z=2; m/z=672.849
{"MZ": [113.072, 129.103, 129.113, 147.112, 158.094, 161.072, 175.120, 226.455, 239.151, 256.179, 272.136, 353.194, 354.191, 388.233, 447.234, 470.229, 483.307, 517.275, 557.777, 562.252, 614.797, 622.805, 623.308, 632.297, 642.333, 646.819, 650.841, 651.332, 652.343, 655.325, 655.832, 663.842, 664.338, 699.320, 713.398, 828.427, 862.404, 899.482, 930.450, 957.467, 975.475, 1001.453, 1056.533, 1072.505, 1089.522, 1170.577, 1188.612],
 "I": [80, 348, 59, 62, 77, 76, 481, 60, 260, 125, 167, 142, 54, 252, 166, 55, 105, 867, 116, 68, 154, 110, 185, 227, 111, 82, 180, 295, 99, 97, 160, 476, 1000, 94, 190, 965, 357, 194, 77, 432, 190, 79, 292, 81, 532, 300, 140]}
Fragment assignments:
imm R 129.113
y1-NH3 158.094
y1 175.120
b2-NH3 239.151
b2 256.179
y2-NH3 272.136
b3-NH3 353.194
y3 388.233
b8-H2O 2+ 470.229
b4 483.307
y4 517.275
y10-NH3 2+ 614.797
y10 2+ 623.308
y5 632.297
prec-H2O 2+ 663.842
prec-NH3 2+ 664.338
b6 713.398
b7 828.427
y7 862.404
b8 957.467
y8 975.475
b9 1056.533
y9-NH3 1072.505
y9 1089.522
b10 1170.577
Call: VRNLTEDEVNR
ID confidence: high, 99%
Modified residues: none
Molecular formula: C54H93N19O21
Calculated monoisotopic mass: 1343.6793 Da
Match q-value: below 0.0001
Precursor neutral mass: 1343.683 Da

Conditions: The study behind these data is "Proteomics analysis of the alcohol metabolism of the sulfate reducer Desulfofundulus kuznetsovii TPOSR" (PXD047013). Sample from Desulfofundulus sp. TPOSR. Experimental condition: strain: TPOSR (DSM 110707); genome: GCF_011393055.1; material: cells; treatment: lactate (20 mM) as electron donor; time: mid-exponential phase. Enzyme: trypsin. Note that the data were acquired on Orbitrap Exploris 480 with HCD fragmentation.